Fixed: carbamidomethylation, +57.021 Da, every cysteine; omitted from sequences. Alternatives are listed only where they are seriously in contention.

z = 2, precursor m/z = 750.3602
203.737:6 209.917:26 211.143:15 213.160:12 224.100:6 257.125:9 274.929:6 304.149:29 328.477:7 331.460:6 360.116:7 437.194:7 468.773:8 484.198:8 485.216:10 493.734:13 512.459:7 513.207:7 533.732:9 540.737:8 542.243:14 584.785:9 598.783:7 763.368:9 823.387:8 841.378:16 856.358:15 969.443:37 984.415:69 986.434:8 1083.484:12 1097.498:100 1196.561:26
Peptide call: IPYDHSQQQVLGD, probability 75%
Measured neutral mass: 1498.706 Da
Annotation: {"b9": 1097.498, "b8": 969.443, "y3": 304.149, "b10": 1196.561, "b7": 841.378, "b2": 211.143, "VL internal": 213.160, "b8 2+": 485.216, "QQ internal": 257.125, "b9-NH3 2+": 540.737, "PYDH internal": 513.207, "b10 2+": 598.783}

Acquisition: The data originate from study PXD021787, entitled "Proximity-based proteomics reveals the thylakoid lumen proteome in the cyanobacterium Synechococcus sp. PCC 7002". The study covers Synechococcus sp. and Picosynechococcus sp. PCC 7002. Experimental condition: strain: PCC 7002; material: cells; medium: A+ medium, 37 °C, continuous light; treatment: biotin-phenol 2.5 mM 30 min then H2O2 10 mM 1 min (APEX2 labelling); extract: streptavidin enrichment of biotinylated proteins, on-bead trypsin digest. Proteolytic enzyme: trypsin. Source instrument: Q Exactive HF-X. Fragments with a clear isotope pattern were recalculated as singly charged ions.